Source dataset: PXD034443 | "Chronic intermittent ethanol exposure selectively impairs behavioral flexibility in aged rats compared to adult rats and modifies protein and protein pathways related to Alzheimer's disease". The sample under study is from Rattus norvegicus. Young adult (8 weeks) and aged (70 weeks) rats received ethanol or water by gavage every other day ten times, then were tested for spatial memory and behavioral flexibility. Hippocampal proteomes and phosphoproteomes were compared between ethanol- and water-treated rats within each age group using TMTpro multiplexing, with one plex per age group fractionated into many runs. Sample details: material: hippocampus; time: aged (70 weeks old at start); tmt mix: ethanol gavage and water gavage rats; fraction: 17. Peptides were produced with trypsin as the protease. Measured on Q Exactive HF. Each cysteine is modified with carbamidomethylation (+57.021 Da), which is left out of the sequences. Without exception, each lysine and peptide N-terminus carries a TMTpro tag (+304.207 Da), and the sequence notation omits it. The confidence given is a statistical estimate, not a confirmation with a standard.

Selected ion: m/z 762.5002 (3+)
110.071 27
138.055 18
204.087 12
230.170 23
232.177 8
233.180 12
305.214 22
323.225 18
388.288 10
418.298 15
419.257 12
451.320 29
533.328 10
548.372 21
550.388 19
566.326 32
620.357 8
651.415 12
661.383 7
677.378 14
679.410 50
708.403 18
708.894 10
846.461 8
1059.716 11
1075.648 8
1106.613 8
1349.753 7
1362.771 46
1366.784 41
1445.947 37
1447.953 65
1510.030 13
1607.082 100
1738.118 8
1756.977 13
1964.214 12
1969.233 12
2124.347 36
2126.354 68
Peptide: NFIPPKKPK - confident
Modifications: only the fixed ones; Formula: C84[13C]28H185N17[15N]8O23; Mass error: +0.5 ppm; Intensity explained: 34%; Bonds covered: 6 of 8; Measured neutral mass: 2284.479 Da
Identified fragments:
ion	m/z
intact tag	305.21
b(1)	419.26
y(1)	451.32
y(2)	548.37
b(2)	566.33
a(3)	651.42
b(3)	679.41
int. PPKK	1059.72
y(5)	1510.03
y(6)	1607.08
b(7)	1738.12